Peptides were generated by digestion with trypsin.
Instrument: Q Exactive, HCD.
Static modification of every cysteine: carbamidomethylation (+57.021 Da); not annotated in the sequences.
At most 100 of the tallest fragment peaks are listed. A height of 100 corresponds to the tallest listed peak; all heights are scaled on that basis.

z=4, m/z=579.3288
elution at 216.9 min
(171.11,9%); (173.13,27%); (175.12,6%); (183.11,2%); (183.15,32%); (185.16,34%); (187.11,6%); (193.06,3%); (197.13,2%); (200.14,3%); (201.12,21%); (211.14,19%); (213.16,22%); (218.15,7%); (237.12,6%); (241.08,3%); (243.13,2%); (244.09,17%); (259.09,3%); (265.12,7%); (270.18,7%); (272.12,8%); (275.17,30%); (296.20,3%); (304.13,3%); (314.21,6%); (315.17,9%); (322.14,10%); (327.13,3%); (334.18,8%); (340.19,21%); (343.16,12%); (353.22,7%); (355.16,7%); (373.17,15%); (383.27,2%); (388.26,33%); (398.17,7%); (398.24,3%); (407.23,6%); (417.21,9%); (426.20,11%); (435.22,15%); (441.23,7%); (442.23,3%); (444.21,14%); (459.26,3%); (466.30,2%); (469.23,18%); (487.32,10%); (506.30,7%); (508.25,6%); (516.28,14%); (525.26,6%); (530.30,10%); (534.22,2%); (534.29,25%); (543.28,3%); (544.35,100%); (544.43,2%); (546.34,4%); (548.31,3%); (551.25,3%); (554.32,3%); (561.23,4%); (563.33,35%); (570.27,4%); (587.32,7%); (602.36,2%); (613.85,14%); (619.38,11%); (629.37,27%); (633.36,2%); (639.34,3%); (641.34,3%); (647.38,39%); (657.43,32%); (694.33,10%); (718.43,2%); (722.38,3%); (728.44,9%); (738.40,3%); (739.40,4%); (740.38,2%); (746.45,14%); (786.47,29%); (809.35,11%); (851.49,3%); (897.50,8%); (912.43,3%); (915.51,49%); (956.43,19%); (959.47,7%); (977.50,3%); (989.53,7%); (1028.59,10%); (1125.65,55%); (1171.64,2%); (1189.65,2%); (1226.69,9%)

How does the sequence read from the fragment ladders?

Precursor m/z 579.3288 at 4+ works out to 2313.286 Da neutral mass.

The y series goes from the C-terminus, and its starting value is water plus a proton (19.018):
y2 218.15: +199.13 = maybe A + K; order not shown
y3 275.17: +57.02 = G
y4 388.26: +113.09 = L/I
y5 487.32: +99.06 = V
y6 544.35: +57.03 = G
y7 657.43: +113.08 = L/I
y8 786.47: +129.04 = E
y9 915.51: +129.04 = E
y10 1028.59: +113.08 = L/I
y11 1125.65: +97.06 = P
y12 1226.69: +101.04 = T
From the final y ion to the whole peptide (MH+): 1087.60 = an unassigned stretch

Stepping through the b ions from the N-terminus, beginning from a proton (1.007):
b2 213.16: +212.15 = maybe L/I + V; order not shown
b3 314.21: +101.05 = T
b5 534.29: +220.08 = maybe G + Y; order not shown
b6 647.38: +113.09 = L/I
b7 746.45: +99.07 = V
b? 989.53: +243.08 = maybe D + Q, or E + N; order not shown
b? 1189.65: +200.12 = maybe L/I + S, or T + V; order not shown

The complement of y 1226.69 lies 99.08 from b 989.53: V

These singly charged ions give only part of the sequence: {212.15}T{220.08}LV{243.08}VTPLEELGVLG{199.13}. L = Leu or Ile.

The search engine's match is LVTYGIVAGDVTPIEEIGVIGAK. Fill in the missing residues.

The gap of 212.15 is LV, calculated 212.152.
The gap of 220.08 is YG, calculated 220.085.
The gap of 243.08 is AGD, calculated 243.086.
The gap of 199.13 is AK, calculated 199.132.
Its calculated mass is 2313.283 Da, and the precursor gives 2313.286.

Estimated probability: 99%
Peaks accounted for: 544.35 y6 | 1125.65 y11 | 915.51 y9 | 647.38 b6 | 563.33 y11^2 | 185.16 a2 | 388.26 y4 | 657.43 y7 | 183.15 internal PI-CO | 275.17 y3 | 786.47 y8 | 629.37 b6-H2O | 534.29 b5 | 213.16 b2 | 201.12 y2-NH3 | 340.19 internal PIE | 211.14 internal PI | 469.23 internal PIEE | 244.09 internal AGD | 373.17 internal GDVT | 435.22 internal TYGI | 516.28 b5-H2O | 746.45 b7 | 613.85 y12^2 | 343.16 internal VAGD | 619.38 a6 | 487.32 y5 | 322.14 internal TYG | 1028.59 y10 | 728.44 b7-H2O | 1226.69 y12 | 171.11 internal GI | 897.50 y9-H2O | 272.12 internal GDV | 334.18 internal YGI | 441.23 internal TPIE | 989.53 b10 | 218.15 y2 | 270.18 internal GIV | 506.30 a5 | 265.12 internal TY | 237.12 internal TY-CO | 314.21 b3 | 296.20 b3-H2O | 241.08 internal EE-H2O | 459.26 b4-H2O | 304.13 internal TYG-H2O | 639.34 internal PIEEIG | 259.09 internal EE | 200.14 y2-H2O | 554.32 y11-H2O^2 | 383.27 internal IGVI | 243.13 internal IE | 1171.64 b12-H2O | 1189.65 b12